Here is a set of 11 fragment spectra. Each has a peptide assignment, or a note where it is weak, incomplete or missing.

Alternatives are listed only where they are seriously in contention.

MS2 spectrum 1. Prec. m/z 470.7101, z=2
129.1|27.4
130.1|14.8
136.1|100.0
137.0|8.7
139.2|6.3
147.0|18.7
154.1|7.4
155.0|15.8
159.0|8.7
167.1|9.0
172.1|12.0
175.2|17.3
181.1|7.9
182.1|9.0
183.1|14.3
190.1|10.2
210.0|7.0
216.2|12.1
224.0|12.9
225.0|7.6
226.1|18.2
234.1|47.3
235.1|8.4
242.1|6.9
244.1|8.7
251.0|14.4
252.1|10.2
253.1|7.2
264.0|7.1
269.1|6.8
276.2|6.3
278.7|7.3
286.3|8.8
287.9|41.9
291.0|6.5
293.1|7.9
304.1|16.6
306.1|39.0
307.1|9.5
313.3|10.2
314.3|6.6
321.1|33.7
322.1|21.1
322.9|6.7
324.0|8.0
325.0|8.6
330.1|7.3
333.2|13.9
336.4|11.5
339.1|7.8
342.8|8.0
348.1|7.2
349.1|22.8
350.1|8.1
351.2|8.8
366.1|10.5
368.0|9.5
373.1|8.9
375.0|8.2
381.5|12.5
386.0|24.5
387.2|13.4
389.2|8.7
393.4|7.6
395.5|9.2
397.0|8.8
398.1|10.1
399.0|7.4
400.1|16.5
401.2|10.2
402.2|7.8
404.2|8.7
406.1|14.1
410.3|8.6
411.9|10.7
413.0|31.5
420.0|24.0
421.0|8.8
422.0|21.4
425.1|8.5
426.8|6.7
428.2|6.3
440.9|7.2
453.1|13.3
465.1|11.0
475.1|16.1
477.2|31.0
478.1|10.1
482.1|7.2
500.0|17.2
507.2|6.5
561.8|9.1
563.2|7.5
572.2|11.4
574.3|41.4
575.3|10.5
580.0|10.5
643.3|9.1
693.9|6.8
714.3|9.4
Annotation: y1 147.0, a2 172.1, b2-NH3 183.1, y2 234.1, b3-H3PO4 269.1, y6++ 287.9, y3 333.2, a3 339.1, b3-H2O 349.1, b4-H3PO4 366.1, y5 477.2, y5 iso1 478.1, y6 574.3, y6 iso1 575.3, y7-H3PO4 643.3, y8-H3PO4 714.3
Best hit: QAS(ph)PGSVSK
Estimated probability: 99%
Protein's organism: Mus musculus

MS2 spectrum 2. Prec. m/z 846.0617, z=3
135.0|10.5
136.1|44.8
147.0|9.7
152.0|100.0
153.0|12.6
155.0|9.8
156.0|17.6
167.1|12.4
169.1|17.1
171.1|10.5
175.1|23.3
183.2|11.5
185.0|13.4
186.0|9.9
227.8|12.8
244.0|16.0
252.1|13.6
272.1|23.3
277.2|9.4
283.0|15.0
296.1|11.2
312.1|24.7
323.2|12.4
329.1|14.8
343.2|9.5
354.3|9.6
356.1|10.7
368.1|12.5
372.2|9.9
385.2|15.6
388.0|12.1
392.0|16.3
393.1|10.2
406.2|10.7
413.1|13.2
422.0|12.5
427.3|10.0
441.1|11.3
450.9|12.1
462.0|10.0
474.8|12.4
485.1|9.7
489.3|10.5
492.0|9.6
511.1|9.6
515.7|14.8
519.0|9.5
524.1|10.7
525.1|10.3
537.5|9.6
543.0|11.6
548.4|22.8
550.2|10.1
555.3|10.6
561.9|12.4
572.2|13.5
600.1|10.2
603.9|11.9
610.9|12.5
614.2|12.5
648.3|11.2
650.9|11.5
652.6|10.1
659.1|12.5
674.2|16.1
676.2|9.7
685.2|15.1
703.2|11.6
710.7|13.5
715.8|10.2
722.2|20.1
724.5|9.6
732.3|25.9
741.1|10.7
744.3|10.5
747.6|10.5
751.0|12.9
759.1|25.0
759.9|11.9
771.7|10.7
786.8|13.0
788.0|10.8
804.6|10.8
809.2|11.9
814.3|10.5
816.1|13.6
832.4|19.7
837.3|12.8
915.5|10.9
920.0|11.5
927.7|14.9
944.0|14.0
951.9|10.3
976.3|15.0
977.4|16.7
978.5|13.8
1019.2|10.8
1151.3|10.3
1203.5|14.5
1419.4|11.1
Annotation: immonium Y 136.1, b2 171.1, y1 175.1, y2 272.1, y3 385.2, y4 548.4, b7-NH3 674.2, y13++ 759.1, y6 832.4, y17++ 951.9, b12 1203.5
Best hit: GLQAS(ph)PGQEAPSENLGSFHYLPR as its M+1 isotope
Estimated probability: 98%
Protein's organism: Mus musculus

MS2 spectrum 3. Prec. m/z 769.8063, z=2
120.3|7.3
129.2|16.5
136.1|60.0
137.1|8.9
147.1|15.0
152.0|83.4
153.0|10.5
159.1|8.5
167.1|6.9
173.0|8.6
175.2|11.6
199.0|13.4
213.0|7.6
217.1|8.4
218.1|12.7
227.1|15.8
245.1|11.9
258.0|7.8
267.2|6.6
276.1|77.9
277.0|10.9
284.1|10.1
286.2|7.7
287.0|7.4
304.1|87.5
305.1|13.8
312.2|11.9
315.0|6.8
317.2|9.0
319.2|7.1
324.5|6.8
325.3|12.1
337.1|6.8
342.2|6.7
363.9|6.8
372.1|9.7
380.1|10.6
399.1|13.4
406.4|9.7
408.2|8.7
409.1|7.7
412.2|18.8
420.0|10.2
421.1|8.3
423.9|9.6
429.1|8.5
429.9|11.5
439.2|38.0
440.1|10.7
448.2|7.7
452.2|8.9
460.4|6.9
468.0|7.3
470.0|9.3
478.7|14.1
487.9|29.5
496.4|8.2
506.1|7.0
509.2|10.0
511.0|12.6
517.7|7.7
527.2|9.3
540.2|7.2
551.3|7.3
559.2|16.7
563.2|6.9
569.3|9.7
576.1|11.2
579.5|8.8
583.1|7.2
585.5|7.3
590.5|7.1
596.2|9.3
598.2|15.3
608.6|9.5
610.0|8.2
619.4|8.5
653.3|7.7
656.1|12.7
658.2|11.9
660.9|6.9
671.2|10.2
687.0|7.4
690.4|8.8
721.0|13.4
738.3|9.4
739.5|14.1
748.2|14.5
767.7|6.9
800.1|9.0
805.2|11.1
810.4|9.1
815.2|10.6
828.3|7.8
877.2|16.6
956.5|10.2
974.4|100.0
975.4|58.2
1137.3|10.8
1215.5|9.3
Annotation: immonium Y 136.1, y1 147.1, y2 218.1, b3-H3PO4 304.1, y3 319.2, y6-H2O++ 337.1, y8++ 439.2, y4 448.2, y9++ 487.9, y5-NH3 559.2, y10++ 569.3, y5 576.1, p-H3PO4++ 721.0, y7 748.2, y9 974.4, y9 iso1 975.4, y10 1137.3
Best hit: SS(ph)FYPEGDQETAK
Estimated probability: 55%
Other possibilities: S(ph)SFYPEGDQETAK [40%]
Same sequence; the site is what is uncertain.
Protein's organism: Mus musculus

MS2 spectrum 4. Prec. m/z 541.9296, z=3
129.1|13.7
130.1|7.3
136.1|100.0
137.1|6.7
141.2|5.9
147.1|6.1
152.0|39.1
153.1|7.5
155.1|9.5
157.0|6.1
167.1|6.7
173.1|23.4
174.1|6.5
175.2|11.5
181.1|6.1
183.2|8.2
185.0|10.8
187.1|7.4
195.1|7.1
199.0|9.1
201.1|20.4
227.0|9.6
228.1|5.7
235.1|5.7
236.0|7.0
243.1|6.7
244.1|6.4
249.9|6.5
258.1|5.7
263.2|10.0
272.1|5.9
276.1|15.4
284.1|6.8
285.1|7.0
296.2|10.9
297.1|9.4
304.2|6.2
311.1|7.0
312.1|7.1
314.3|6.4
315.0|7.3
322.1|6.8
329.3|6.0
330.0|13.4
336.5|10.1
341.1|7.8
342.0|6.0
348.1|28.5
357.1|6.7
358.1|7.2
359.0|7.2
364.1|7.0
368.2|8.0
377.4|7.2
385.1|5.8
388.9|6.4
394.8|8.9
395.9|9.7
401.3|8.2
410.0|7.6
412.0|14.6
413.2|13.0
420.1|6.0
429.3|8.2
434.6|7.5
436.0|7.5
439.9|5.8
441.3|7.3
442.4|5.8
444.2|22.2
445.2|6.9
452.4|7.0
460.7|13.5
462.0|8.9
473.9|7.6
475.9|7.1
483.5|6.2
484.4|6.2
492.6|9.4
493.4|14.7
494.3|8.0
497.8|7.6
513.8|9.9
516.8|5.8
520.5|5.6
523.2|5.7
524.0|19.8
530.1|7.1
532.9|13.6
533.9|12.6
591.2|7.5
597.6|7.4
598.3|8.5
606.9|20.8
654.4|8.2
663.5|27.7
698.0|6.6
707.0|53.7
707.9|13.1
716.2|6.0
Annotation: a2 or y3-H3PO4++ 173.1, y1 175.2, b2-H2O 183.2, b2 201.1, y2 276.1, b3-H2O 296.2, b3 314.3, y12-H3PO4++ 663.5, y13-H3PO4++ 707.0
Best hit: ISLEPGEELRGS(ph)TR
Estimated probability: 85%
Other possibilities: ISLEPGEELRGST(ph)R [10%]
Same sequence; the site is what is uncertain.
Protein's organism: Mus musculus

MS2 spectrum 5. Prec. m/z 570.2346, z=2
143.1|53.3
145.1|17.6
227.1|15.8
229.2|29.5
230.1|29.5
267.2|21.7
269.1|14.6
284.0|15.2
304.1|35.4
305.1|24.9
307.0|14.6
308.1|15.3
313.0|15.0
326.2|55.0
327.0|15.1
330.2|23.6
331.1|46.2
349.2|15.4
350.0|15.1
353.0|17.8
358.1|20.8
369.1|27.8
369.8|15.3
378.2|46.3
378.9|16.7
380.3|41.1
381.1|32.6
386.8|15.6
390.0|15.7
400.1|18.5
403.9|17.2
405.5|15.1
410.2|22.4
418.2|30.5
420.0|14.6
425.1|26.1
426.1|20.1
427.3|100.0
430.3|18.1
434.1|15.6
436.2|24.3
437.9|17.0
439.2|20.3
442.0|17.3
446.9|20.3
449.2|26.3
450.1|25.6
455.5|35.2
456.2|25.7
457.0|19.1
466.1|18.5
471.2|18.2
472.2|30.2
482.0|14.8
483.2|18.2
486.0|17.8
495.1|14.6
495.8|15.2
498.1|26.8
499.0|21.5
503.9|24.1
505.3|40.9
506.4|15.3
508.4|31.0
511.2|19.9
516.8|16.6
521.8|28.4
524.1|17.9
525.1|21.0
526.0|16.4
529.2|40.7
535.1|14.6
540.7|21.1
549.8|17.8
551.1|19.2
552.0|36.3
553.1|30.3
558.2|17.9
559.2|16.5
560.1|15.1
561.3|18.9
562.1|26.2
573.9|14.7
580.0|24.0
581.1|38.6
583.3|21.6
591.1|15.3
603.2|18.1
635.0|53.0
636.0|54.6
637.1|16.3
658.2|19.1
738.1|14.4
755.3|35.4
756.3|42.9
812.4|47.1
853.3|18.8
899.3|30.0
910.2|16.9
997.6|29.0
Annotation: b2 143.1, b3 230.1, b4-H2O 269.1, y3 331.1, y4-H3PO4 400.1, y7++ 427.3, y4 498.1, y5-H3PO4 529.2, p-H2O++ 561.3, y6-H3PO4 658.2, y7-H3PO4 755.3, y6 756.3, y8-H3PO4 812.4, y7 853.3, y9-H3PO4 899.3, y8 910.2, y9 997.6
Best hit: AASGPEES(ph)PSK
Estimated probability: 90%
Other possibilities: AASGPEESPS(ph)K [10%]
Same sequence; the site is what is uncertain.
Protein's organism: Mus musculus

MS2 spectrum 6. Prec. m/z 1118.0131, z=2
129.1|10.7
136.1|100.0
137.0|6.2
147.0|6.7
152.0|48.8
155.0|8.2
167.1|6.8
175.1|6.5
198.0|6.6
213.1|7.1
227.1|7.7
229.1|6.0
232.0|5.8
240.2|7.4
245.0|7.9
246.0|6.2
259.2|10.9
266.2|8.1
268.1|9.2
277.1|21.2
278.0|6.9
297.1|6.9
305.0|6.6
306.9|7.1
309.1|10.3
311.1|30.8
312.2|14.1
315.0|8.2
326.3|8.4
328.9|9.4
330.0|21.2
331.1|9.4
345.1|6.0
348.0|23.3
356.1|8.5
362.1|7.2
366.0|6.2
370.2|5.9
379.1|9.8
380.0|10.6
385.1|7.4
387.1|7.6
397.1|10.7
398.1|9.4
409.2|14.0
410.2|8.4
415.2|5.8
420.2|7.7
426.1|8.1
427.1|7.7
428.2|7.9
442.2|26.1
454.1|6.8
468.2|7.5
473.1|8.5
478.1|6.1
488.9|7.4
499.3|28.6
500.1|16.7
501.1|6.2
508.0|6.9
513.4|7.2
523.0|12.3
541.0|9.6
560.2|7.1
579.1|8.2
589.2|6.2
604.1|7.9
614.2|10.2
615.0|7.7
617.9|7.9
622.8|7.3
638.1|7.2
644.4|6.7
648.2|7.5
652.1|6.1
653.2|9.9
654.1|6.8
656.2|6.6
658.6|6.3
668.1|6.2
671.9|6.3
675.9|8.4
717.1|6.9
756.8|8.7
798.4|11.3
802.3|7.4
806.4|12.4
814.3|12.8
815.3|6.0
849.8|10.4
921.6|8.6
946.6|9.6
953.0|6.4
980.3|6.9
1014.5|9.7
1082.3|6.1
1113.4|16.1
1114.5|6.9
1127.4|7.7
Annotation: y1-H2O 129.1, y1 147.0, b3-H3PO4 311.1, y3 345.1, b3 409.2, y4 442.2, a4 468.2, b4-H2O 478.1, y5 499.3, y6 614.2, y16++ 806.4, y8 814.3, y8 iso1 815.3, y10 1014.5, y11 1127.4
Best hit: S(ph)LQSQPGTQTLAEAEDGPPTK
Estimated probability: 90%
Other possibilities: SLQS(ph)QPGTQTLAEAEDGPPTK [10%]
Same sequence; the site is what is uncertain.
Protein's organism: Mus musculus

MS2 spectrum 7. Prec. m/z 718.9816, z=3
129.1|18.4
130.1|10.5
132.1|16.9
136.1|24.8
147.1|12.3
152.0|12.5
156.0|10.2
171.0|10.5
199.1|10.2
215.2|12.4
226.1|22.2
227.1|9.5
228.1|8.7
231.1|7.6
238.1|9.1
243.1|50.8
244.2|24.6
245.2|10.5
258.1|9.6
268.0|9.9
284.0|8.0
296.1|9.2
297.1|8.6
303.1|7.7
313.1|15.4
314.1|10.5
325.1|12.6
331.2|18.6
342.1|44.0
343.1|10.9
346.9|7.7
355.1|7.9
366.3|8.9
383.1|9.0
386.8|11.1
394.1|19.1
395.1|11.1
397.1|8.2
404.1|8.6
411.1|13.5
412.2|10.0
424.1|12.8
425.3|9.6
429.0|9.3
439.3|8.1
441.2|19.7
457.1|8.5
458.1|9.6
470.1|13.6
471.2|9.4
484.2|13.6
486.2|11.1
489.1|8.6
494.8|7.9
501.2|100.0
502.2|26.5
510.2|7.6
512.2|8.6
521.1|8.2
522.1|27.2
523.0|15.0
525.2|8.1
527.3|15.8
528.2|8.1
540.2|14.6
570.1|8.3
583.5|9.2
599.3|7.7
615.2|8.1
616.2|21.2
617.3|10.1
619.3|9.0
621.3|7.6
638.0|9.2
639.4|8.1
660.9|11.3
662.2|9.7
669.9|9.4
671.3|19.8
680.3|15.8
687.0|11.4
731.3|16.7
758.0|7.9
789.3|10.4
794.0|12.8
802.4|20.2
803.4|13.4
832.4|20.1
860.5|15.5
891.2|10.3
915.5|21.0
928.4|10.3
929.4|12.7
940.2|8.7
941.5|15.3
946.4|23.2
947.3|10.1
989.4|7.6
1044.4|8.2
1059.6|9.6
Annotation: b2 243.1, y3 303.1, b3-NH3 325.1, b3 342.1, b4 441.2, y5-NH3 or b9++ 484.2, y5 501.2, y5 iso1 502.2, b5-H2O 510.2, y6-NH3 599.3, b6 615.2, y6 616.2, y6 iso1 617.3, y13++ 680.3, y7 731.3, y8 832.4, y9-H2O 928.4, y9-NH3 929.4, y9 946.4, y9 iso1 947.3, y10 1059.6
Best hit: NQVVSST(ph)NGELNTDDPTAGR
Estimated probability: 45%
Other possibilities: NQVVSS(ph)TNGELNTDDPTAGR [40%]; NQVVS(ph)STNGELNTDDPTAGR [10%]
Same sequence; the site is what is uncertain.
Protein's organism: Mus musculus

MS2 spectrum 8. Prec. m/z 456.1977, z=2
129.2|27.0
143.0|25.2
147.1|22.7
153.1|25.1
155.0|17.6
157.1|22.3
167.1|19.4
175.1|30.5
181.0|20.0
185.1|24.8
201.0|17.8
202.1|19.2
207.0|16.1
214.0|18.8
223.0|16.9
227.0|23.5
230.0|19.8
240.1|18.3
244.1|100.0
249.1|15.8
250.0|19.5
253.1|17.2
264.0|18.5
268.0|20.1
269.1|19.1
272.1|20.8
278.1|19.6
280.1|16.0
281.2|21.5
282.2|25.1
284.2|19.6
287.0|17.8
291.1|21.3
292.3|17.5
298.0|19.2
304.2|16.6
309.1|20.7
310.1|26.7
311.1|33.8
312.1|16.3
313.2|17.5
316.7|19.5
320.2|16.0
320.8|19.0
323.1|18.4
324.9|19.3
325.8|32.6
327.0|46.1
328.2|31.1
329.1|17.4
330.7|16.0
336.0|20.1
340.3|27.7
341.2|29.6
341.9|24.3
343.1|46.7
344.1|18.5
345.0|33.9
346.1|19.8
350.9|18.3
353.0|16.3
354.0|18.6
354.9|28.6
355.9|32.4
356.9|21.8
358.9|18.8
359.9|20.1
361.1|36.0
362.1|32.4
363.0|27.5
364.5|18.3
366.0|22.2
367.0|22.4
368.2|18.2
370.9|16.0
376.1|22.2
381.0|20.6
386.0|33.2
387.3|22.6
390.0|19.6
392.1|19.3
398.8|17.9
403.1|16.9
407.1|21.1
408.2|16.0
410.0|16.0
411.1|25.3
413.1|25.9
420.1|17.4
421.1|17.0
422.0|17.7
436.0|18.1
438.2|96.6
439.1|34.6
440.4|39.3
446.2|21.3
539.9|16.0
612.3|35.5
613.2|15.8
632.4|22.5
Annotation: no ion series assigned
Best hit: no reliable match

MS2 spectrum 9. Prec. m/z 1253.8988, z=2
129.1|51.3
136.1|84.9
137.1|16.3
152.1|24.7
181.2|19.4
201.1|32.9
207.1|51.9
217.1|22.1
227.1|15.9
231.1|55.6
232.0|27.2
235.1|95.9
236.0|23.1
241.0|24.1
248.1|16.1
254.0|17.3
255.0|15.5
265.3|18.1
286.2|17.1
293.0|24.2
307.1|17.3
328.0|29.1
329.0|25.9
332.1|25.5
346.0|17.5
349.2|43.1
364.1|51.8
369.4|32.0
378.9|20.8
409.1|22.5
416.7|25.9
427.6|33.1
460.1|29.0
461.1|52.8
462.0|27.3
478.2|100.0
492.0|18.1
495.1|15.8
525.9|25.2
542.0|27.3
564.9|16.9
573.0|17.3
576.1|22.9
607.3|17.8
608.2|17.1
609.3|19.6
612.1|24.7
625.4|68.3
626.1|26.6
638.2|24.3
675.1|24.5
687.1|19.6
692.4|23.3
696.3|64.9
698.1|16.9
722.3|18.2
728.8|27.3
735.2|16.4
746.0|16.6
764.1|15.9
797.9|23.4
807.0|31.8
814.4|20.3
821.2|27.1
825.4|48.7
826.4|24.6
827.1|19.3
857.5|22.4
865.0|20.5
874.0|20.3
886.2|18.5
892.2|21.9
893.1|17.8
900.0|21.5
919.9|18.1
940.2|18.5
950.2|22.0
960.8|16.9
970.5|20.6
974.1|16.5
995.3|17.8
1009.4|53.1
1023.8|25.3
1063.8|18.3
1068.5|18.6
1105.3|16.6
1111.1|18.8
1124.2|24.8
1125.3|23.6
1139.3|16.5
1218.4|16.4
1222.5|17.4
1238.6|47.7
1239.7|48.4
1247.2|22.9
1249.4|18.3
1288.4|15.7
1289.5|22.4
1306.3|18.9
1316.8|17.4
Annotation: a2 207.1, b2-H2O 217.1, b2 235.1, y3-NH3 332.1, y3 349.2, b3 364.1, y4 478.2, y5 625.4, b5-H2O 626.1, y6 696.3, y7 825.4, y7 iso1 826.4, y9-H3PO4 1009.4, y10 1222.5, y11-H3PO4 1238.6
Best hit: YAEIS(ph)S(ph)DEDNDS(ph)DEAFESSR as its M+1 isotope
Estimated probability: 99%
Protein's organism: Mus musculus

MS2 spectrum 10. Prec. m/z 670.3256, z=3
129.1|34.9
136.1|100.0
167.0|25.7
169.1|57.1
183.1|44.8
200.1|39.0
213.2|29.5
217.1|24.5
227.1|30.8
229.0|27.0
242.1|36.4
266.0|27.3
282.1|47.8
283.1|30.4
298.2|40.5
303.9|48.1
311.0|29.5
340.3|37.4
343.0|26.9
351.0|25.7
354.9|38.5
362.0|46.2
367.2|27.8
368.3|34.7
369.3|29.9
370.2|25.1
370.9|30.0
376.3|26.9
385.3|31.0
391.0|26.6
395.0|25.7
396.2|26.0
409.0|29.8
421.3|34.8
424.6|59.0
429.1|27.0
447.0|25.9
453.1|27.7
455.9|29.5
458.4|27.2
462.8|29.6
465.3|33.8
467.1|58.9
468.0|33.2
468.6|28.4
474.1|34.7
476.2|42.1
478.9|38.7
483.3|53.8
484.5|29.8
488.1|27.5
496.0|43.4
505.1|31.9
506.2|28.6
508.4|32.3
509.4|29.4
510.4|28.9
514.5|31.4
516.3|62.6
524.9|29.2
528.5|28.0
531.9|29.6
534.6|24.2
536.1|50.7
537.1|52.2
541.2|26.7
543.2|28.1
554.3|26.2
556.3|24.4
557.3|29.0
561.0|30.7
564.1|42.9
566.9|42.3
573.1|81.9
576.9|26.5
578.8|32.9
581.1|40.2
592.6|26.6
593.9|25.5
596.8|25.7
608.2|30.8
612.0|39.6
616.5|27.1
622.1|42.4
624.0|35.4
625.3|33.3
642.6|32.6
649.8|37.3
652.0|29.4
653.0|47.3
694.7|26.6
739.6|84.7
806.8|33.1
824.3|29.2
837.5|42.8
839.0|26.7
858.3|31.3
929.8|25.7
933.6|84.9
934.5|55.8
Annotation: no ion series assigned
Best hit: unidentified

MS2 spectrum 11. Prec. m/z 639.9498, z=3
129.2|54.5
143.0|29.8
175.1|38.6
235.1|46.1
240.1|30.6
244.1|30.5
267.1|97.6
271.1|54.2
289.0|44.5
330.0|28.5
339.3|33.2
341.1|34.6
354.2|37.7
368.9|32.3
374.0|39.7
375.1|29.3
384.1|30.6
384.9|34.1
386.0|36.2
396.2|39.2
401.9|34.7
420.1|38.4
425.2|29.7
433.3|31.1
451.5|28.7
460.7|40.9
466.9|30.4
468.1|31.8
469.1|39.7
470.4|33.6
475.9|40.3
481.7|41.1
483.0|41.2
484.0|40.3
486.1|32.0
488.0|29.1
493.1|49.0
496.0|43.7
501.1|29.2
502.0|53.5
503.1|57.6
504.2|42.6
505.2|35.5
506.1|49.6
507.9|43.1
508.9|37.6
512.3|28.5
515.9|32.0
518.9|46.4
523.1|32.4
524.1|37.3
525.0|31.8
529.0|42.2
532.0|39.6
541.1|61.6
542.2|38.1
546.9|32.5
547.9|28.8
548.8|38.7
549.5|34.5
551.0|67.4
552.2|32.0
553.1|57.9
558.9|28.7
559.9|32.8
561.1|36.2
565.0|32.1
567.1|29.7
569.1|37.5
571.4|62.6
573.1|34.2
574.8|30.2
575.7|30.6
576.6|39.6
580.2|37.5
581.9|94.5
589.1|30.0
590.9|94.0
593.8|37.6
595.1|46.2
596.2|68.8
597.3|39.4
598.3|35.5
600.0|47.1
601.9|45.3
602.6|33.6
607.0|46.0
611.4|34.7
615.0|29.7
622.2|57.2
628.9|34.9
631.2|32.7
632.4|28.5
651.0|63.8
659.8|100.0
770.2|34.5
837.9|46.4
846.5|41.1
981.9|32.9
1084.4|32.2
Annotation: y1 175.1, b10++ 595.1, y6-H3PO4 632.4
Best hit: KEEDPHTTLHETASS(ph)R
Estimated probability: 55%
Other possibilities: KEEDPHTTLHET(ph)ASSR [20%]; KEEDPHT(ph)TLHETASSR [10%]; KEEDPHTTLHETAS(ph)SR [10%]
Same sequence; the site is what is uncertain.
Protein's organism: Mus musculus

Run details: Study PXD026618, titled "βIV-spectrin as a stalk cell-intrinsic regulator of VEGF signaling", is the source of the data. The sample is from Mus musculus. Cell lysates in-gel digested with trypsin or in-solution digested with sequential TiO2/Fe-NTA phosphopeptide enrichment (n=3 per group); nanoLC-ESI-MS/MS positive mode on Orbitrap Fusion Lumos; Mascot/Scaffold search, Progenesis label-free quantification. Which instrument? Orbitrap Fusion Lumos. Low-resolution MS/MS; allow 0.5 m/z on fragment masses.